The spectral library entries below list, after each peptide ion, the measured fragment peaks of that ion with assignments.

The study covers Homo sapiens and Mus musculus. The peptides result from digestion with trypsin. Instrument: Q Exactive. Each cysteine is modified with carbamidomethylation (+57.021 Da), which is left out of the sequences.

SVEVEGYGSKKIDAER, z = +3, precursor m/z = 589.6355
159.113 (rel. 1.00)[a2]  790.899 (rel. 0.59)[y14²⁺]  530.255 (rel. 0.36)  175.119 (rel. 0.32)[y1]  612.321 (rel. 0.31)[y11²⁺]  676.843 (rel. 0.31)[y12²⁺]  726.375 (rel. 0.31)[y13²⁺]  187.107 (rel. 0.30)[b2]  129.102 (rel. 0.29)  782.394 (rel. 0.19)[y14-H2O²⁺ 13C]
781.897 (rel. 0.17)[y14-H2O²⁺]  316.150 (rel. 0.15)[b3]  375.199 (rel. 0.14)[y3]  715.333 (rel. 0.13)  326.181 (rel. 0.13)  272.171 (rel. 0.12)  830.365 (rel. 0.12)  201.123 (rel. 0.12)[int VE-CO]  1003.554 (rel. 0.11)[y9]  603.313 (rel. 0.11)[y5]
667.841 (rel. 0.11)[y12-H2O²⁺]  304.161 (rel. 0.09)[y2]  136.075 (rel. 0.09)[imm Y]  265.632 (rel. 0.09)  601.296 (rel. 0.08)  490.227 (rel. 0.08)[y4]  731.409 (rel. 0.08)[y6]  584.306 (rel. 0.07)  649.354 (rel. 0.07)  648.352 (rel. 0.07)
502.781 (rel. 0.06)  583.811 (rel. 0.06)[y10²⁺]  343.207 (rel. 0.06)  229.117 (rel. 0.06)[int VE]  183.112 (rel. 0.06)  531.266 (rel. 0.05)  1223.647 (rel. 0.05)[y11]  825.420 (rel. 0.05)  211.107 (rel. 0.04)[int VE-H2O]  626.400 (rel. 0.04)
158.092 (rel. 0.04)[y1-NH3]  215.138 (rel. 0.04)  455.760 (rel. 0.04)  1206.609 (rel. 0.04)[y11-NH3]  1224.636 (rel. 0.04)  778.419 (rel. 0.04)  555.365 (rel. 0.04)  832.396 (rel. 0.04)  704.382 (rel. 0.04)  216.097 (rel. 0.04)
502.275 (rel. 0.04)[y9²⁺]  478.781 (rel. 0.04)  527.268 (rel. 0.03)  230.076 (rel. 0.03)  210.025 (rel. 0.03)  442.278 (rel. 0.03)  686.345 (rel. 0.03)  418.742 (rel. 0.03)  358.191 (rel. 0.03)  581.301 (rel. 0.03)
276.170 (rel. 0.03)  811.408 (rel. 0.03)  216.133 (rel. 0.03)[int SK]  717.886 (rel. 0.03)
Conf.: very high, 99%

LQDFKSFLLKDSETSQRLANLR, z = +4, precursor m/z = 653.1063
695.357 (rel. 1.00)[y12²⁺]  790.093 (rel. 0.75)[y20³⁺]  759.404 (rel. 0.59)[y13²⁺]  637.843 (rel. 0.46)[y11²⁺]  989.538 (rel. 0.44)[y17²⁺]  815.946 (rel. 0.42)[y14²⁺]  620.829 (rel. 0.34)  827.104 (rel. 0.32)  620.581 (rel. 0.28)  751.749 (rel. 0.27)[y19³⁺]
242.149 (rel. 0.27)[b2]  872.489 (rel. 0.20)[y15²⁺]  702.727 (rel. 0.19)[y18³⁺]  644.598 (rel. 0.18)  946.021 (rel. 0.18)[y16²⁺]  660.362 (rel. 0.17)[y17³⁺ 13C]  529.807 (rel. 0.15)[y9²⁺]  644.848 (rel. 0.15)  644.348 (rel. 0.14)  625.086 (rel. 0.14)[y21⁴⁺ 13C]
225.123 (rel. 0.14)[b2-NH3]  832.781 (rel. 0.13)[y21³⁺]  979.526 (rel. 0.12)[b8]  506.605 (rel. 0.12)[y13³⁺]  620.332 (rel. 0.11)  826.776 (rel. 0.11)  660.024 (rel. 0.10)[y17³⁺]  784.422 (rel. 0.09)  357.176 (rel. 0.09)[b3]  235.107 (rel. 0.09)[int SF]
244.092 (rel. 0.08)[int QD]  866.438 (rel. 0.08)[b7]  210.025 (rel. 0.08)  625.338 (rel. 0.07)[y21⁴⁺ 13C2]  624.836 (rel. 0.07)[y21⁴⁺]  544.299 (rel. 0.06)[y14³⁺]  1092.605 (rel. 0.06)[b9]  738.379 (rel. 0.06)  649.101 (rel. 0.05)[precursor-NH3⁴⁺ 13C]  1053.590 (rel. 0.05)[y18²⁺]
594.329 (rel. 0.05)[y10²⁺]  784.088 (rel. 0.05)  821.423 (rel. 0.05)  648.856 (rel. 0.05)[precursor-NH3⁴⁺]  208.096 (rel. 0.05)  751.391 (rel. 0.05)  476.271 (rel. 0.05)  851.463 (rel. 0.04)  649.349 (rel. 0.04)[precursor-NH3⁴⁺ 13C2]  589.369 (rel. 0.04)
500.933 (rel. 0.04)  278.932 (rel. 0.04)  242.186 (rel. 0.04)[int LK]  593.070 (rel. 0.04)[y20⁴⁺ 13C]  348.190 (rel. 0.03)[int SFL]  668.360 (rel. 0.03)  586.367 (rel. 0.03)[y5]  686.360 (rel. 0.03)  478.230 (rel. 0.03)[int DFKS]  593.321 (rel. 0.03)[y20⁴⁺ 13C2]
640.094 (rel. 0.03)  276.170 (rel. 0.03)[int FK]  592.820 (rel. 0.03)[y20⁴⁺]  686.848 (rel. 0.03)[y12-NH3²⁺]
Conf.: very high, 99%